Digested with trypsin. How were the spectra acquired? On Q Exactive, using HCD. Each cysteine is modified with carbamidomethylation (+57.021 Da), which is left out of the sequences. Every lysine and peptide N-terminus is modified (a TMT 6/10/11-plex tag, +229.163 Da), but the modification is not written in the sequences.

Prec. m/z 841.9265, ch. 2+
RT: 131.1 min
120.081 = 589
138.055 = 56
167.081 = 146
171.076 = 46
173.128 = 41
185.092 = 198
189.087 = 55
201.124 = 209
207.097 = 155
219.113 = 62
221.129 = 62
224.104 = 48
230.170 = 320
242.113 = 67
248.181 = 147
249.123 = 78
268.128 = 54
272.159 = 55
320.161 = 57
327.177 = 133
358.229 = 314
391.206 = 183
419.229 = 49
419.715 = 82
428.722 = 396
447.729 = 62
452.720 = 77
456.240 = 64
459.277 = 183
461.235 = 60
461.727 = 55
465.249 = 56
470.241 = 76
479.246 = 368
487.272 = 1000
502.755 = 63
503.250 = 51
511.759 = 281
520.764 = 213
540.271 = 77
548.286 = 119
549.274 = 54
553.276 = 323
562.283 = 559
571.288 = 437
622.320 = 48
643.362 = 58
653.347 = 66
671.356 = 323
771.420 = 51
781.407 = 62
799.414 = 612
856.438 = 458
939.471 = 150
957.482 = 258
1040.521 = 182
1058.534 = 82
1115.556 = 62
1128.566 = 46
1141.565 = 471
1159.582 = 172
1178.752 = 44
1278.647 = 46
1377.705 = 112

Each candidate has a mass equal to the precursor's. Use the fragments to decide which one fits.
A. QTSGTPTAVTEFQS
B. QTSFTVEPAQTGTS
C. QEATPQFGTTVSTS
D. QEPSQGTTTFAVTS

QEPSQGTTTFAVTS, candidate D.

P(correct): 0.99
Peak annotations:
imm F: 120.081
int. PS-H2O: 167.081
int. VT-CO: 173.128
int. PS: 185.092
y2-H2O: 189.087
int. VT: 201.124
y2: 207.097
int. FA: 219.113
int. TF-CO: 221.129
cleaved tag: 230.170
int. TF: 249.123
int. AVT: 272.159
int. TFA: 320.161
b1: 358.229
int. TFAV: 419.229
a2: 459.277
b2-NH3: 470.241
b2: 487.272
a4: 643.362
b4-H2O: 653.347
b4: 671.356
a5: 771.420
b5-H2O: 781.407
b5: 799.414
b6: 856.438
b7-H2O: 939.471
b7: 957.482
b8-H2O: 1040.521
b8: 1058.534
b9-H2O: 1141.565
b9: 1159.582